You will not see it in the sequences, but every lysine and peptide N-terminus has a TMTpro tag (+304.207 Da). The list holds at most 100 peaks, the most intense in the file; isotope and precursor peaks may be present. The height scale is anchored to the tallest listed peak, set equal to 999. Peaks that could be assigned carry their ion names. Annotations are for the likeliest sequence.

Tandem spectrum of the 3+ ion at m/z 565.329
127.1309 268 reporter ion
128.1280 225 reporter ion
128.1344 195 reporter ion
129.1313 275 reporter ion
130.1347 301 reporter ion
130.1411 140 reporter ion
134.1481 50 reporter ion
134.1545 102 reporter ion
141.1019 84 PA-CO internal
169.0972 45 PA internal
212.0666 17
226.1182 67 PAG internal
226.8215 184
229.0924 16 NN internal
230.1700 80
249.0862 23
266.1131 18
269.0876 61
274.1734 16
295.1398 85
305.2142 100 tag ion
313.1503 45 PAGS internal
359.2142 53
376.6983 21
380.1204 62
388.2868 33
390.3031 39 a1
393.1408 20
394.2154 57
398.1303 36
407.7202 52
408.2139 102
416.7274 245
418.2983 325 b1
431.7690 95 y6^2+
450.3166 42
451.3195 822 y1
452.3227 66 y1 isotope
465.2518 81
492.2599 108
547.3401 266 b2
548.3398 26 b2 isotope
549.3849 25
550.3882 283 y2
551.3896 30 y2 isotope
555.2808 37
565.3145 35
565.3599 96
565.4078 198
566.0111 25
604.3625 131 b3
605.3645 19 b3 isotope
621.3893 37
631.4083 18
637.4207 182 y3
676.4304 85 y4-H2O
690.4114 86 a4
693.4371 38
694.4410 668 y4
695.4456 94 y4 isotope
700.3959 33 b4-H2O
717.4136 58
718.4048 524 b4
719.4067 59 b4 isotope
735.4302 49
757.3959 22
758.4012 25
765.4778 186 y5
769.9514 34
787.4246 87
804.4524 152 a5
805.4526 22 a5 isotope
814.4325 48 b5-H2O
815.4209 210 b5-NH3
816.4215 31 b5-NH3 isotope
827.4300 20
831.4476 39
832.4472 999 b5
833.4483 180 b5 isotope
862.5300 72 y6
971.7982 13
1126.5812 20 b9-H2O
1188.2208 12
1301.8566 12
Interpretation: LEGNNPAGSVK, 99%
Modified residues: only the fixed ones
Calculated monoisotopic mass: 1692.9656 Da
Matched intensity: 77%
Precursor neutral mass: 1692.965 Da

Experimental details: The digesting enzyme was trypsin. For these measurements the instrument was Orbitrap Fusion Lumos.